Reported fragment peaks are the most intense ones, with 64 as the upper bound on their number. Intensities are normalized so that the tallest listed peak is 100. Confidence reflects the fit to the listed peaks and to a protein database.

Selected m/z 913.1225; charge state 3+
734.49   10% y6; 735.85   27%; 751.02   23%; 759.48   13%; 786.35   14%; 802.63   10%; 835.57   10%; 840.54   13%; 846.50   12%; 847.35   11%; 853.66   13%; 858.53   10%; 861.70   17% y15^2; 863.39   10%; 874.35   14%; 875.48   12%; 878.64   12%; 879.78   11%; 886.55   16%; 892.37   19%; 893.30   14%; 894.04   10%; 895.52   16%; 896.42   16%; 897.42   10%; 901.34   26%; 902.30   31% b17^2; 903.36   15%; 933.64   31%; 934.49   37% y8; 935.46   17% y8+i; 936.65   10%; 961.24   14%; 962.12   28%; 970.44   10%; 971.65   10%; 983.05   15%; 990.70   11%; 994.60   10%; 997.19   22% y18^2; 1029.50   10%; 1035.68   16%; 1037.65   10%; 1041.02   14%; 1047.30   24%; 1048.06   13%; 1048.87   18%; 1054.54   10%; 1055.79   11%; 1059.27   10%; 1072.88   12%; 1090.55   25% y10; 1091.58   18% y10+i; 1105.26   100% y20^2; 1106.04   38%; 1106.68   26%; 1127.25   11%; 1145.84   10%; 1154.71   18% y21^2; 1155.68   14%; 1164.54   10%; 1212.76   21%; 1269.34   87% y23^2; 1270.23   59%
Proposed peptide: SINDVDTALSFYHLAGVSIDEETLK
Match probability: 90%
Monoisotopic mass: 2736.3494 Da; Backbone bonds with an ion: 8 of 24; Measured neutral mass: 2736.346 Da; Residues whose order the peaks leave open: S1-I2, N3-D4, D6-T7, A8-S10, F11-A15, G16-V17, S18-I19, D20-K25

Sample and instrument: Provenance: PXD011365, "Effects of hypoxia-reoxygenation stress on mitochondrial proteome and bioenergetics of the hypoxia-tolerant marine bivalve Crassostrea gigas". Material from Magallana gigas was analysed. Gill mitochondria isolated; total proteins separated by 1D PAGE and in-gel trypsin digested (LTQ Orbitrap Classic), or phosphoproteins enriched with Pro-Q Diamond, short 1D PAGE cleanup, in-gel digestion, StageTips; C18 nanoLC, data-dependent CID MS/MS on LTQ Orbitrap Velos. The protease used was trypsin. Fragmentation used: CID. The fragment scans are low resolution (about ±0.5 m/z).